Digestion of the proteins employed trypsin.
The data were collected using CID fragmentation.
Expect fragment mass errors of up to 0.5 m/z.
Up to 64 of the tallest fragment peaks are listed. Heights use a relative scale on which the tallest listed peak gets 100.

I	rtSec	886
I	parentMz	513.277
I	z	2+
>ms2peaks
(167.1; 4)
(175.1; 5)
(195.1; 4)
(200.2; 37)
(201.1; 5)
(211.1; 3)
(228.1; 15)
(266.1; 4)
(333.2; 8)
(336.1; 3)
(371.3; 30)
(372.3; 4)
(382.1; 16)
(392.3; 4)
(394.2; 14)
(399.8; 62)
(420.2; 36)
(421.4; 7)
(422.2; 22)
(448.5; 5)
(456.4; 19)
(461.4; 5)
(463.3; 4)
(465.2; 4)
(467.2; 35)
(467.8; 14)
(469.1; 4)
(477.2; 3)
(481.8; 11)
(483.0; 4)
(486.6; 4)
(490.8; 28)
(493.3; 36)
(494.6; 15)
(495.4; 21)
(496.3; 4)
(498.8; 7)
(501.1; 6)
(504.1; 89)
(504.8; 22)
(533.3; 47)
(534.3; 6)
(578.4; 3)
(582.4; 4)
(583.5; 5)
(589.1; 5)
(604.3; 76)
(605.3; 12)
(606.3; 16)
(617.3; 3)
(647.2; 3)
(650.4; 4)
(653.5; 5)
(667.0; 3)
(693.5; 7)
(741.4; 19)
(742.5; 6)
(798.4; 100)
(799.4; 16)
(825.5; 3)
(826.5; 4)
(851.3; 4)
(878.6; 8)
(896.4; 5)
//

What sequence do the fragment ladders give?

Neutral precursor mass: 1024.539 Da, from m/z 513.277 at charge 2+.

The y series goes from the C-terminus, and its starting value is water plus a proton (19.018):
y1 175.1: +156.1 = R
y3 333.2: +158.1 = a gap (could be A + S, or G + T, in either order)
y4 420.2: +87.0 = S
y5 533.3: +113.1 = L/I
y6 604.3: +71.0 = A
y7 741.4: +137.1 = H
y8 798.4: +57.0 = G
From the last y ion to the whole peptide (MH+): 227.1 = a gap (could be A + R, or K/Q + V, or L/I + N, in either order)

Stepping through the b ions from the N-terminus, beginning from a proton (1.007):
b2 228.1: +227.1 = a gap (could be A + R, or K/Q + V, or L/I + N, in either order)
b4 422.2: +194.1 = a gap (could be G + H, or P + P, in either order)
b5 493.3: +71.1 = A
b6 606.3: +113.0 = L/I
b ion 851.3: +245.0 = a gap (could be M + N, in either order)
Last b ion to MH+ minus water: 156.2 = R

These steps get as far as [227.1]GHALS[158.1]R, leaving the gaps open. L = Leu or Ile.

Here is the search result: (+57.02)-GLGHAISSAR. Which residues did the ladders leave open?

The gap of 227.1 is (+57.02)-GL, calculated 227.127.
The gap of 158.1 is SA, calculated 158.069.
Total: 1024.541 Da calculated, 1024.539 Da from the precursor.

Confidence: 0.85
Fragment assignments:
175.1,y1
200.2,a2
228.1,b2
333.2,y3
371.3,y7 2+
394.2,a4
399.8,y8 2+
420.2,y4
422.2,b4
456.4,y9 2+
465.2,a5
493.3,b5
504.1,precursor-H2O 2+
533.3,y5
534.3,y5 iso1
604.3,y6
605.3,y6 iso1
606.3,b6
741.4,y7
742.5,y7 iso1
798.4,y8
799.4,y8 iso1
851.3,b9